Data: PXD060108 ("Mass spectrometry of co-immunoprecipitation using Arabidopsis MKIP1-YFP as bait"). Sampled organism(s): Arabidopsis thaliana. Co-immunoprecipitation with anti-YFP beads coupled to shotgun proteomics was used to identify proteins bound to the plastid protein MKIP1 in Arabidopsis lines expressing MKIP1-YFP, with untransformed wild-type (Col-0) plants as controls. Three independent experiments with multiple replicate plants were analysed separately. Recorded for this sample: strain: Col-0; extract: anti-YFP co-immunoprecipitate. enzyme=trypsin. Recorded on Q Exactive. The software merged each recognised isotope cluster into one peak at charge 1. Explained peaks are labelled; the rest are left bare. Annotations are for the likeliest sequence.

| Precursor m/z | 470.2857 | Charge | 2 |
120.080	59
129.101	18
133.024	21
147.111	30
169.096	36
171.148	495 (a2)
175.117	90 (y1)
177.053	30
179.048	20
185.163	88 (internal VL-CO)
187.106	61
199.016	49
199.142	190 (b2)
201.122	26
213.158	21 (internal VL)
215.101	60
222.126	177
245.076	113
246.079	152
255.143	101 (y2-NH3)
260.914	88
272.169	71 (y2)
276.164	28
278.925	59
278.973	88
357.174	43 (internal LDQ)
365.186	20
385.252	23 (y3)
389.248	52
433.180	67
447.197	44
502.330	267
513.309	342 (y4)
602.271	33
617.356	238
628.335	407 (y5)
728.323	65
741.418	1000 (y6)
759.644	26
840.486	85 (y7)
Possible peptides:
1) VVLDQLPR (prob. 99%)
PTMs: none
Molecular formula: C42H74N12O12
Monoisotopic mass: 938.5549 Da
Explained intensity: 61%
Backbone bonds with an ion: 7 of 7
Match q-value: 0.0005
Observed mass: 938.557 Da
Order not fixed by the main ion series: none